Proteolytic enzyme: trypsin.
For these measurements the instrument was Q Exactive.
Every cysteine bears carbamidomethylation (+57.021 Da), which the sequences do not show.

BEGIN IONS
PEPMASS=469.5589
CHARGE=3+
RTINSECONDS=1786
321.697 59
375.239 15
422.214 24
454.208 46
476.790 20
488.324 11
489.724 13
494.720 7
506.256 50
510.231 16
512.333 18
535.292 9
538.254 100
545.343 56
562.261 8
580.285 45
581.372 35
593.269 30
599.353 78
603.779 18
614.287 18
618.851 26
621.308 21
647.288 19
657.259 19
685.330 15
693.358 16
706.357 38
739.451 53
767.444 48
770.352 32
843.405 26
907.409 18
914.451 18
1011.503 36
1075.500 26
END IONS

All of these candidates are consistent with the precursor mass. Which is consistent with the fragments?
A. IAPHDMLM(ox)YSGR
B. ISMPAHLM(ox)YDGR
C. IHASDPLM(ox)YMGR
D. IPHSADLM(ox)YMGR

Result: B, ISMPAHLM(ox)YDGR.

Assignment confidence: 99%
Peak annotations:
| m/z | ion |
|---|---|
| 454.208 | y_7++ |
| 489.724 | y_8++ |
| 506.256 | y_9-CH4SO++ |
| 510.231 | y_4 |
| 538.254 | y_9++ |
| 593.269 | y_5-CH4SO |
| 603.779 | y_10++ |
| 647.288 | y_11++ |
| 657.259 | y_5 |
| 706.357 | y_6-CH4SO |
| 770.352 | y_6 |
| 843.405 | y_7-CH4SO |
| 907.409 | y_7 |
| 914.451 | y_8-CH4SO |
| 1011.503 | y_9-CH4SO |
| 1075.500 | y_9 |